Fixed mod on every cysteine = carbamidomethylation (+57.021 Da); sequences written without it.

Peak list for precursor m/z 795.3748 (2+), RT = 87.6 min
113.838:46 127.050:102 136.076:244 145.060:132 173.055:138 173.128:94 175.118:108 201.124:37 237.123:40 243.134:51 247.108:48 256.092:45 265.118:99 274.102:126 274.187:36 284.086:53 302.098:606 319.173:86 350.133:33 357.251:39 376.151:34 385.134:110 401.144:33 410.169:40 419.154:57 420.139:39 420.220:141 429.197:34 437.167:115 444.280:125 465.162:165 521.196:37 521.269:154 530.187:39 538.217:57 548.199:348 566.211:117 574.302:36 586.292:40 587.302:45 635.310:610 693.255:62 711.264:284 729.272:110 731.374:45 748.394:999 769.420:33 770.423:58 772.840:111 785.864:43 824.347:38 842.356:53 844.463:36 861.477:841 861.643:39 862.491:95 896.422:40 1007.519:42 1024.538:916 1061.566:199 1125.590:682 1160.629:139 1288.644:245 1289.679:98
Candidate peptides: {"N[+0.9840]GEYTYIINTTSGR": "99%"}
Monoisotopic mass: 1588.7369 Da | Precursor mass error: -1.2 ppm | Bond coverage: 11 of 13 | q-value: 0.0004 | Protein match: Carbamoyl phosphate synthase large chain (carB, P63737) | Protein's organism: Escherichia coli | Neutral mass: 1588.735 Da | Stretches of unproven order: N1-G2, S12-G13
What each peak is:
113.838 46 ?
127.050 102 ?
136.076 244 immonium Y
145.060 132 a2
173.055 138 b2
173.128 94 ?
175.118 108 y1
201.124 37 ?
237.123 40 YT-CO internal
243.134 51 ?
247.108 48 YT-H2O internal
256.092 45 ?
265.118 99 YT internal
274.102 126 a3
274.187 36 ?
284.086 53 b3-H2O
302.098 606 b3
319.173 86 y3
350.133 33 GEY internal
357.251 39 ?
376.151 34 ?
385.134 110 ?
401.144 33 ?
410.169 40 ?
419.154 57 ?
420.139 39 ?
420.220 141 y4
429.197 34 ?
437.167 115 a4
444.280 125 ?
465.162 165 b4
521.196 37 ?
521.269 154 y5
530.187 39 ?
538.217 57 a5
548.199 348 b5-H2O
566.211 117 b5
574.302 36 ?
586.292 40 ?
587.302 45 ?
635.310 610 y6
693.255 62 ?
711.264 284 b6-H2O
729.272 110 b6
731.374 45 y7-NH3
748.394 999 y7
769.420 33 ?
770.423 58 ?
772.840 111 ?
785.864 43 ?
824.347 38 b7-H2O
842.356 53 b7
844.463 36 ?
861.477 841 y8
861.643 39 ?
862.491 95 ?
896.422 40 ?
1007.519 42 y9-NH3
1024.538 916 y9
1061.566 199 ?
1125.590 682 y10
1160.629 139 ?
1288.644 245 y11
1289.679 98 ?

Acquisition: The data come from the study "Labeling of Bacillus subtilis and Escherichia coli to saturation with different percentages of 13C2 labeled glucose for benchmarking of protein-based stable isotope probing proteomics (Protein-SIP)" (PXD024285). Species listed for the study: Escherichia coli and Bacillus subtilis subsp. subtilis 6051-HGW. Sample details: strain: K12; material: cells; medium: M9 minimal medium with glucose; treatment: glucose-2-13C labeling; dose: 0% 13C2 glucose (natural abundance). The proteins had been digested by trypsin. Instrument and fragmentation method: Q Exactive Plus, HCD.